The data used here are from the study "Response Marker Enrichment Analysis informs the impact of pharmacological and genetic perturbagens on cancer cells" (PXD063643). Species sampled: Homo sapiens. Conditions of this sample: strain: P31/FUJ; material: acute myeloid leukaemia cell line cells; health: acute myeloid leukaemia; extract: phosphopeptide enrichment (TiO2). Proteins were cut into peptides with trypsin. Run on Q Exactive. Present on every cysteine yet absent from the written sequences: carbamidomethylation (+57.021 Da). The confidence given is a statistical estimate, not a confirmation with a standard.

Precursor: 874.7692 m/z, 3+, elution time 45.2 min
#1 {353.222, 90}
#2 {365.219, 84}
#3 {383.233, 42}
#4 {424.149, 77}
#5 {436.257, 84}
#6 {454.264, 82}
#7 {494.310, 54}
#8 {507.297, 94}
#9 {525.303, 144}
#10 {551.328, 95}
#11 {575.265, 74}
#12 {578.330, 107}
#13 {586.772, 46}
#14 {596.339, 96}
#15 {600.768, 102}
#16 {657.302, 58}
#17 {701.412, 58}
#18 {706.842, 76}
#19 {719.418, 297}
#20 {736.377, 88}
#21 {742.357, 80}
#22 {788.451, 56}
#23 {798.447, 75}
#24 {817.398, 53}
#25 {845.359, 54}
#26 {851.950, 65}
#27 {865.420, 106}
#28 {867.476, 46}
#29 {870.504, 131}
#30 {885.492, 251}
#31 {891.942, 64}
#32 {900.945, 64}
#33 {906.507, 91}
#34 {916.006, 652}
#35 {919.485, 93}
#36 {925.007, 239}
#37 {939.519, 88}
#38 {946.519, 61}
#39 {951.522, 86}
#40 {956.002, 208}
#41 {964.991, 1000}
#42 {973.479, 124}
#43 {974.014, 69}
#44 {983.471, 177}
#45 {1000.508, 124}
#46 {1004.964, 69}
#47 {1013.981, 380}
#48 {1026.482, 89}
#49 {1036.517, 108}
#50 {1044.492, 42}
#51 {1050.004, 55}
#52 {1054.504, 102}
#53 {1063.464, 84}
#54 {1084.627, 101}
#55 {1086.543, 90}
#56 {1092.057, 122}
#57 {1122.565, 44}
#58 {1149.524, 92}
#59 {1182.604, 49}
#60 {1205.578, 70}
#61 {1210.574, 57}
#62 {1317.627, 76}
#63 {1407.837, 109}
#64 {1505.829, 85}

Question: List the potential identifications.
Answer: {"APLATAAPPCS[Phospho]PLLKAPS[Phospho]PAGPLHK": 0.99}

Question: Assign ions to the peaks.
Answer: b4 at 353.22 | b5-H2O at 436.26 | b5 at 454.26 | y4 at 494.31 | b6-H2O at 507.30 | b6 at 525.30 | y5 at 551.33 | b7-H2O at 578.33 | b7 at 596.34 | y7 at 719.42 | y8-H3PO4 at 788.45 | y9-H3PO4 at 885.49 | y18-H3PO4 2+ at 964.99 | y9 at 983.47 | y19-H3PO4 2+ at 1000.51 | y18-H2O 2+ at 1004.96 | y18 2+ at 1013.98 | y10 at 1054.50 | y11-H3PO4 at 1084.63 | y21-H3PO4 2+ at 1086.54 | y11 at 1182.60 | y14-H3PO4 at 1407.84 | y14 at 1505.83

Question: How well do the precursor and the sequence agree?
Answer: The calculated m/z comes out at 874.7687, for an error of +0.6 ppm.